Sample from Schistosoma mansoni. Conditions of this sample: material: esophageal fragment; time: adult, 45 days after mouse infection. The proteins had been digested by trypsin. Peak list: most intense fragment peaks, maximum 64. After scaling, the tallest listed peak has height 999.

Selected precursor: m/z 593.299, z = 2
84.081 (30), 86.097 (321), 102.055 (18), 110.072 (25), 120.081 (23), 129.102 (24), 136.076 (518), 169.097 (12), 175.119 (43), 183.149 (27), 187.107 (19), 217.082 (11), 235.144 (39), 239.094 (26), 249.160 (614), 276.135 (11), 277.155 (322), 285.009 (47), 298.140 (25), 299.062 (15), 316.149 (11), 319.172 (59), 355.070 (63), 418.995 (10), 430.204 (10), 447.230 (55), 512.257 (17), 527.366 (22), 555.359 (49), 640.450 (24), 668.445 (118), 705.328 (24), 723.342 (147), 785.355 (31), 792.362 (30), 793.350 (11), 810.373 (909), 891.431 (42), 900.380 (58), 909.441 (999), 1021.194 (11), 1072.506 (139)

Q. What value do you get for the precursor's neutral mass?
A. 1184.583 Da, the result of (m/z minus 1.00728) times 2.

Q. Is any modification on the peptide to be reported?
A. No, nothing to report.

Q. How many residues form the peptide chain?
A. Its length is 10 residues.

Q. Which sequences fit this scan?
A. LYVSEFQGSR [very high]

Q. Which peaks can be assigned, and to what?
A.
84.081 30 ?
86.097 321 Imm-L/I
102.055 18 Imm-E
110.072 25 ?
120.081 23 Imm-F
129.102 24 ?
136.076 518 Imm-Y
169.097 12 int. VS-H2O
175.119 43 y1
183.149 27 ?
187.107 19 int. VS
217.082 11 int. SE
235.144 39 ?
239.094 26 ?
249.160 614 a2
276.135 11 int. FQ
277.155 322 b2
285.009 47 ?
298.140 25 int. VSE-H2O
299.062 15 ?
316.149 11 int. VSE
319.172 59 y3
355.070 63 ?
418.995 10 ?
430.204 10 y4-NH3
447.230 55 y4
512.257 17 ?
527.366 22 ?
555.359 49 ?
640.450 24 ?
668.445 118 ?
705.328 24 y6-H2O
723.342 147 y6
785.355 31 ?
792.362 30 y7-H2O
793.350 11 y7-NH3
810.373 909 y7
891.431 42 y8-H2O
900.380 58 ?
909.441 999 y8
1021.194 11 ?
1072.506 139 y9

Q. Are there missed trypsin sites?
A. There are none.